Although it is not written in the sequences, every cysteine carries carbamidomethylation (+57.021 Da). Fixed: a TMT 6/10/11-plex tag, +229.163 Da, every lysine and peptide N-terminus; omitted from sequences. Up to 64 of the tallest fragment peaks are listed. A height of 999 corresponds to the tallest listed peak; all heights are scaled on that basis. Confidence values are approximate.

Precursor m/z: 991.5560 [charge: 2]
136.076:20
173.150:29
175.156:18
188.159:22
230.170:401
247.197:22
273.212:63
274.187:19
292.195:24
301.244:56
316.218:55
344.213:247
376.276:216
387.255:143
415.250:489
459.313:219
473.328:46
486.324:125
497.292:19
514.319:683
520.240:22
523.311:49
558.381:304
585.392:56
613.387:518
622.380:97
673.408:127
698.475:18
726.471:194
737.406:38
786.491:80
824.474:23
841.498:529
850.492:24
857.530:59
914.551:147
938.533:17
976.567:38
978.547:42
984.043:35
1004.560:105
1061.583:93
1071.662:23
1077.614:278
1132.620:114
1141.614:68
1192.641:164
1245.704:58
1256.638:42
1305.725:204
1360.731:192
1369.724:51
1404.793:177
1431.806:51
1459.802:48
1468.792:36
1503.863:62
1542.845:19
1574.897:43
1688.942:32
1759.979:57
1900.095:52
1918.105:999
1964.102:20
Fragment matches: 376.276 [y1 +K], 523.311 [y2 +M(+15.99)], 622.380 [y3 +V], 737.406 [y4 +D], 850.492 [y5 +L], 978.547 [y7 +GA], 1141.614 [y8 +Y], 1256.638 [y9 +D], 1369.724 [y10 +L], 1468.792 [y11 +V], 344.213 [b1 +N], 415.250 [b2 +A], 514.319 [b3 +V], 613.387 [b4 +V], 726.471 [b5 +L], 841.498 [b6 +D], 1004.560 [b7 +Y], 1061.583 [b8 +G], 1132.620 [b9 +A], 1245.704 [b10 +L], 1360.731 [b11 +D], 1459.802 [b12 +V], 459.313 [y2-64], 558.381 [y3-64], 673.408 [y4-64], 786.491 [y5-64], 857.530 [y6-64], 914.551 [y7-64], 1077.614 [y8-64], 1192.641 [y9-64], 1305.725 [y10-64], 1404.793 [y11-64], 1503.863 [y12-64], 1574.897 [y13-64], 497.292 [b3-17], 824.474 [b6-17], 1542.845 [b13-64], 316.218 [a1], 387.255 [a2], 486.324 [a3], 585.392 [a4], 698.475 [a5], 976.567 [a7], 1431.806 [a12], 136.076 [imm(Y)], 230.170 [tag ion]
Top hit: NAVVLDYGALDVM(+15.99)K, 99%
Explained intensity: 81%; Backbone bonds with an ion: 13 of 13; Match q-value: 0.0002; Neutral mass: 1981.097 Da; Residues the ladder does not order: none

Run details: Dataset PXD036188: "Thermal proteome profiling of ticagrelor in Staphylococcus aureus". Material from Staphylococcus aureus was analysed. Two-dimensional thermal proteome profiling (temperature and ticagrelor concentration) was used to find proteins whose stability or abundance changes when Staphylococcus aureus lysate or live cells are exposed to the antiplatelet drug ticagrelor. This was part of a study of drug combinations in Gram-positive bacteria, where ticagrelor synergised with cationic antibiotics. Digestion protease: trypsin. Measured on Q Exactive.